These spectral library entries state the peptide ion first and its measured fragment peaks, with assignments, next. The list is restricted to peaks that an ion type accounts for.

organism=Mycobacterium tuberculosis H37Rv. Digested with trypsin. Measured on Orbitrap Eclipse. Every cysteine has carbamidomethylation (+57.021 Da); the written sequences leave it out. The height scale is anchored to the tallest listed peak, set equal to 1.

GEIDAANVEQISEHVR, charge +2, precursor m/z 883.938
110.071,"0.280" "immonium H"
159.076,"0.491" "a2+"
175.119,"0.781" "y1+"
187.072,"0.633" "b2+"
258.108,"0.335" "int(DAA)"
300.156,"0.212" "b3+"
394.219,"0.262" "y3-NH3+"
411.249,"0.535" "y3+"
540.290,"0.303" "y4+"
627.323,"0.550" "y5+"
740.408,"0.416" "y6+"
868.465,"0.421" "y7+"
997.508,"1.000" "y8+"
1096.574,"0.525" "y9+"
1210.615,"0.562" "y10+"
1281.658,"0.450" "y11+"
1282.655,"0.457" "y11+ iso1"
1352.693,"0.217" "y12+"
Confidence: 0.99